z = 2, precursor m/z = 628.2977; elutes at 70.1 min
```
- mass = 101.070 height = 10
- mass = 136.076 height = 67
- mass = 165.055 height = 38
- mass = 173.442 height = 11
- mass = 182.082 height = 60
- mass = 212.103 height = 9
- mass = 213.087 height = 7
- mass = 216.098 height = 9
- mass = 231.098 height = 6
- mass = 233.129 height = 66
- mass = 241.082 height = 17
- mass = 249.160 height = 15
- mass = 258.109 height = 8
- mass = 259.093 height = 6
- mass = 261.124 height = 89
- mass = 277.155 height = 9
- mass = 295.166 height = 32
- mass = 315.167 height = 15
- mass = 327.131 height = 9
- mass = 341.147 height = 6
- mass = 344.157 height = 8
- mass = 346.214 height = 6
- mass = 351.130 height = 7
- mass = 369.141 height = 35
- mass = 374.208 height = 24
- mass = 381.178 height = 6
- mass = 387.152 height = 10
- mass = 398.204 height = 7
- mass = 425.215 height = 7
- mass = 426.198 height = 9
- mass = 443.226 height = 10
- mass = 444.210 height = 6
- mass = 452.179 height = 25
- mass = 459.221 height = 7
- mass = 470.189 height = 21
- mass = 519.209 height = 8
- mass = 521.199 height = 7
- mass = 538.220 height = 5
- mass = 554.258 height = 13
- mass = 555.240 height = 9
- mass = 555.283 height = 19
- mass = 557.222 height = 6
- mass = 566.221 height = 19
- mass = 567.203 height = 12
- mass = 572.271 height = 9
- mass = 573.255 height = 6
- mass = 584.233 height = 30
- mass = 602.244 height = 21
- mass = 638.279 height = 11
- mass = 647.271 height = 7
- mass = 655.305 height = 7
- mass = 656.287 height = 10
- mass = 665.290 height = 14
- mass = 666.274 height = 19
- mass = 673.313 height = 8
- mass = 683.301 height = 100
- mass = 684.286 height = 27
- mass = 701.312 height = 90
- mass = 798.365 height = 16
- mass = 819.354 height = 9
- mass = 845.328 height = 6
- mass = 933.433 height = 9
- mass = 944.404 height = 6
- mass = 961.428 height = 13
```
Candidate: EEQTNVPYIY (near certain, 99%)
Modified residues: none; Elemental formula: C57H82N12O20; Monoisotopic mass: 1254.5768 Da; Precursor mass error: +3.2 ppm; Matched intensity: 70%; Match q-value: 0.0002; Source protein: Thioredoxin reductase 1, cytoplasmic (TXNRD1, Q16881); Species: Homo sapiens; Neutral mass: 1254.581 Da; Order not fixed by the main ion series: T4-N5
Ions assigned: 683.301 is b6-18, 701.312 is b6, 261.124 is internal-PY, 136.076 is imm(Y), 233.129 is internal-PY-28, 182.082 is y1, 369.141 is b3-18, 295.166 is y2, 584.233 is b5-18, 684.286 is b6-17, 374.208 is internal-PYI, 602.244 is b5, 470.189 is b4-18, 555.283 is y4, 241.082 is b2-18, 798.365 is b7, 315.167 is internal-TNV, 961.428 is b8, 443.226 is internal-QTNV, 387.152 is b3, 101.070 is imm(Q), 216.098 is internal-TN, 277.155 is y2-18, 933.433 is a8, 258.109 is internal-EQ, 673.313 is a6, 344.157 is internal-QTN, 231.098 is a2, 944.404 is b8-17, 259.093 is b2

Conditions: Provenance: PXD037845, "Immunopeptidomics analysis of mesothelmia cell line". Sample species: Homo sapiens. The spectra come from peptides that were not subjected to protease digestion. Spectra from Orbitrap Fusion.